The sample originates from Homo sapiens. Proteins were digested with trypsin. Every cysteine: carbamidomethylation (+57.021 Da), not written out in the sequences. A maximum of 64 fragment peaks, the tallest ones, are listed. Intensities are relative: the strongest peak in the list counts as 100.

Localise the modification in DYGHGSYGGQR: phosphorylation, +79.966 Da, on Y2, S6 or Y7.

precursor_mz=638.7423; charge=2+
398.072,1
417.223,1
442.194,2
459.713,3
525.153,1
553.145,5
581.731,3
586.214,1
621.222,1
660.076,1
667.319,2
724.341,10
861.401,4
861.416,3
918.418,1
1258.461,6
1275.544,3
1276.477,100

The ions b4 at 553.145, y7 at 724.341 and y8 at 861.401 fit Y2 and not S6. Checked against b4 at 553.145, y7 at 724.341 and y8 at 861.401: Y2 fits, no fit for Y7. site: Y2 | peptide: DY[Phospho]GHGSYGGQR.

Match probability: 99%
Peak labels: y4 = 417.223; y6 = 667.319; y7 = 724.341; y8 = 861.401; y9 = 918.418; y9++ = 459.713; b4 = 553.145; b3-H2O = 398.072; a4 = 525.153; precursor = 1276.477